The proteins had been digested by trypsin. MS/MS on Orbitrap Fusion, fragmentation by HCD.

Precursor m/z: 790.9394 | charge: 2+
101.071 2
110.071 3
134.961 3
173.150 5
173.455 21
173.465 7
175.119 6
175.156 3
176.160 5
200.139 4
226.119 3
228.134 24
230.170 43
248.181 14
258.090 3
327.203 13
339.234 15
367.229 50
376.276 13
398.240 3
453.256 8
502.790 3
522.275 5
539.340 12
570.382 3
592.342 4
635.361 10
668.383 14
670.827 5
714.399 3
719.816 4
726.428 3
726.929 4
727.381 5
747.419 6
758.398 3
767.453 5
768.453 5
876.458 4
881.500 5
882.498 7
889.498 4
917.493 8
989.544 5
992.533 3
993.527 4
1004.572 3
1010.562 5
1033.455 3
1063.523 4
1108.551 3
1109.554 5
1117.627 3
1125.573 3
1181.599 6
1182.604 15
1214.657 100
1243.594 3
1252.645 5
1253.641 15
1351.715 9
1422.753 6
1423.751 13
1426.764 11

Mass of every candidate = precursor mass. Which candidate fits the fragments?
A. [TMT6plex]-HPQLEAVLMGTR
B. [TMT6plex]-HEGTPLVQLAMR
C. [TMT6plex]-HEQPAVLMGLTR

The answer is A. Matched b and y ion counts: 10 for A, 3 for B and 5 for C.

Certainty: near certain, 99%
Assigned peaks: 101.071 imm. Q, 110.071 imm. H, 175.119 y1, 230.170 tag ion, 339.234 a1, 367.229 b1, 453.256 b6++, 502.790 b7++, 592.342 b3, 747.419 y7, 876.458 y8, 989.544 y9, 1004.572 b7, 1214.657 y11